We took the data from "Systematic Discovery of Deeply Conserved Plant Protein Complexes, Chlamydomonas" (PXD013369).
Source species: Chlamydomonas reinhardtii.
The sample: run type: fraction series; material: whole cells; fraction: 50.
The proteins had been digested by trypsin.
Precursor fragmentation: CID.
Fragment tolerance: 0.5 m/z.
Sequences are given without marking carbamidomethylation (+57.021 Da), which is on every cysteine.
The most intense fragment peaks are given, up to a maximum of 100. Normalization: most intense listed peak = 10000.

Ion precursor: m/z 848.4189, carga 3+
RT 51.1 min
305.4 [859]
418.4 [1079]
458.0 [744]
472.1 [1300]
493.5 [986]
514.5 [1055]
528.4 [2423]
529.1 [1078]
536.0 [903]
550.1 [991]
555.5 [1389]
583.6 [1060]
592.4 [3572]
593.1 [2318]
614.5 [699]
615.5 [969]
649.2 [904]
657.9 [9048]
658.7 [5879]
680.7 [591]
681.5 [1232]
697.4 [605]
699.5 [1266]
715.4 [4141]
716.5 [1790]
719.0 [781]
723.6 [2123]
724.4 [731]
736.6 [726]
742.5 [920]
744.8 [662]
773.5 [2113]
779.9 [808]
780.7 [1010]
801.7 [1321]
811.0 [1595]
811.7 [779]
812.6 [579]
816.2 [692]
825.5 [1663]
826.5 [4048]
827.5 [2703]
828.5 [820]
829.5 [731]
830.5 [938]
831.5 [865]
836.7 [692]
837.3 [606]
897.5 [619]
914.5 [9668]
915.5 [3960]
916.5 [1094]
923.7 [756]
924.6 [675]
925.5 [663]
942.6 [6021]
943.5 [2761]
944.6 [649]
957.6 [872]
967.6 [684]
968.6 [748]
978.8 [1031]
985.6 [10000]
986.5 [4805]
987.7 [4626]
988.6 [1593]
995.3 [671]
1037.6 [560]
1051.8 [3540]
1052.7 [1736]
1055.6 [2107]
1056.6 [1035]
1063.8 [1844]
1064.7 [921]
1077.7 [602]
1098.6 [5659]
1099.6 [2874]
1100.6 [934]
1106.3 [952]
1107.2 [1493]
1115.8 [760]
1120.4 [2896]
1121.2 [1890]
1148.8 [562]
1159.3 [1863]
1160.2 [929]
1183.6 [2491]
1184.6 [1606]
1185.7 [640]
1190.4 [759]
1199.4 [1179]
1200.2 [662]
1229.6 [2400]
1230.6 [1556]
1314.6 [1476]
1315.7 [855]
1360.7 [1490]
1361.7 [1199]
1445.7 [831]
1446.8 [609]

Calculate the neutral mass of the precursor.
A neutral mass of 2542.235 Da follows from (m/z − 1.00728) × 3.

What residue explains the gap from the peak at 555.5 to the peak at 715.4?
The gap equals 159.9 and corresponds to cysteine (C) with carbamidomethylation, which has a residue mass of 160.0.

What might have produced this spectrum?
[Acetyl]-ALSQKEQDIQMMLAAQCHLGTK
Probability: 99%
Next best: nothing close

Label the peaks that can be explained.
| m/z | ion |
|---|---|
| 305.4 | y3 |
| 418.4 | y4 |
| 458.0 | y8^2 |
| 472.1 | b8^2 |
| 493.5 | y9^2 |
| 528.4 | b9^2 |
| 550.1 | y10^2 |
| 555.5 | y5 |
| 592.4 | b10^2 |
| 615.5 | y11^2 |
| 657.9 | b11^2 |
| 658.7 | y17^3 |
| 697.4 | y6-H2O |
| 699.5 | b6 |
| 715.4 | y6 |
| 716.5 | y6 M+1 |
| 723.6 | b12^2 |
| 779.9 | b13^2 |
| 801.7 | y14^2 |
| 825.5 | y7-H2O |
| 826.5 | y7-NH3 |
| 897.5 | y8-NH3 |
| 914.5 | y8 |
| 915.5 | y8 M+1 |
| 942.6 | b8 |
| 943.5 | b8 M+1 |
| 967.6 | y9-H2O |
| 968.6 | y9-NH3 |
| 985.6 | y9 |
| 986.5 | y9 M+1 |
| 995.3 | b17^2 |
| 1037.6 | b9-H2O |
| 1051.8 | y18^2 |
| 1055.6 | b9 |
| 1056.6 | b9 M+1 |
| 1063.8 | b18^2 |
| 1098.6 | y10 |
| 1099.6 | y10 M+1 |
| 1115.8 | y19^2 |
| 1120.4 | b19^2 |
| 1148.8 | b20^2 |
| 1159.3 | y20^2 |
| 1183.6 | b10 |
| 1184.6 | b10 M+1 |
| 1199.4 | b21^2 |
| 1229.6 | y11 |
| 1230.6 | y11 M+1 |
| 1314.6 | b11 |
| 1315.7 | b11 M+1 |
| 1360.7 | y12 |
| 1361.7 | y12 M+1 |
| 1445.7 | b12 |
| 1446.8 | b12 M+1 |

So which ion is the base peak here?
Identity of m/z 985.6: y9 - the last 9 residues (AAQCHLGTK), charge 1+.

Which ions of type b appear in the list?
b6, b8, b9, b10, b11, b12, b13, b17, b18, b19, b20 and b21.

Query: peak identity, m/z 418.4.
The ion y4 accounts for m/z 418.4: the last 4 residues (LGTK), charge 1+.

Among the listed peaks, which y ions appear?
y3, y4, y5, y6, y8, y9, y10, y11, y12, y14, y17, y18, y19 and y20.